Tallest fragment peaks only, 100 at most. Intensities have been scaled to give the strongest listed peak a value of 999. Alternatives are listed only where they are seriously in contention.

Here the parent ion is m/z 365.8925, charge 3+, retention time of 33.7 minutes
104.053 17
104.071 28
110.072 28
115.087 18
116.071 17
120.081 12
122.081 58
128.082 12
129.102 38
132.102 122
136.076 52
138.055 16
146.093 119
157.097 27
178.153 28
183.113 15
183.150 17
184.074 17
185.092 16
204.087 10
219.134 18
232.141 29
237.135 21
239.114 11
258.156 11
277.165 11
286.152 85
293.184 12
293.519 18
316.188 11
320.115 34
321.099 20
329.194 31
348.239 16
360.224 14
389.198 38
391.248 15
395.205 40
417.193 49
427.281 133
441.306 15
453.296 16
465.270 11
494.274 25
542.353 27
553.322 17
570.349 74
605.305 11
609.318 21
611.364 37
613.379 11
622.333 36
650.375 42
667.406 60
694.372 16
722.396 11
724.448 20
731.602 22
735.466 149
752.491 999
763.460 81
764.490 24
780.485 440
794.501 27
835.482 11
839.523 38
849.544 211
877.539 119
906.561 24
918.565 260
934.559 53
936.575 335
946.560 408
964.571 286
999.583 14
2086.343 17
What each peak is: {"y(1)": 132.102, "y(2)": 219.134, "y(3)": 316.188, "b(3)": 441.306, "b(4)": 570.349, "b(5)": 667.406, "b(6)": 780.485, "b(7)": 877.539, "b(8)": 964.571, "b(4)-NH3": 553.322, "b(4)-NH3++": 277.165, "b(5)-NH3": 650.375, "b(6)-NH3": 763.460, "b(8)-H2O": 946.560, "a(4)": 542.353, "a(6)": 752.491, "a(7)": 849.544, "a(8)": 936.575}
Best candidate: KRREPIPSL, 60%; KRREPLPSL, 40%
Neutral mass: 1094.656 Da

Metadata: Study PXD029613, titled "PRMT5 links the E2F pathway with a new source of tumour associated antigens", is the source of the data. The analysed material came from Homo sapiens. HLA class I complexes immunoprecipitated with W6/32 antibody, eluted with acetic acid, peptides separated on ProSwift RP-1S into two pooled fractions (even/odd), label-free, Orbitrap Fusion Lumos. Conditions of this sample: strain: HCT116; material: colon cancer cells. Peptides analyzed as is, no protease digest. Spectra from Orbitrap Fusion Lumos.